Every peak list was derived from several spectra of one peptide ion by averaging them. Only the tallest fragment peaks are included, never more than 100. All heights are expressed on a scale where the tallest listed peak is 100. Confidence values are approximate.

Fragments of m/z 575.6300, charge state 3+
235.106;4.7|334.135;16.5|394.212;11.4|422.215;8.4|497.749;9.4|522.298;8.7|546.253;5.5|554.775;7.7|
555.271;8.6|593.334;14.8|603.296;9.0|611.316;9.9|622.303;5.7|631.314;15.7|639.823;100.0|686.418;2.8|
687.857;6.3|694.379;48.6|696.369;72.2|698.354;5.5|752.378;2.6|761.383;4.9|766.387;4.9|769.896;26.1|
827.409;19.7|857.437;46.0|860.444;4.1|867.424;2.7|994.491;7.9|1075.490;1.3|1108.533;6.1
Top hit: ADFIGLNHYTAIYAR (very high)
Modified residues: none
Calculated mass: 1723.8682 Da
Order not fixed by the main ion series: I12-R15
Peak identities:
639.823 y11++
696.369 y12++
694.379 y6
857.437 y7
769.896 y13++
827.409 y14++
334.135 b3
631.314 y11-NH3++
593.334 y5
611.316 y10++
497.749 y8++
522.298 y4
555.271 y9++ M+1
422.215 internal GLNH
994.491 y8
554.775 y9++
687.857 y12-NH3++
1108.533 y9
546.253 y9-NH3++
761.383 y13-NH3++
235.106 internal YA

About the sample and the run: Derived from Zea mays. Precursor fragmentation: CID.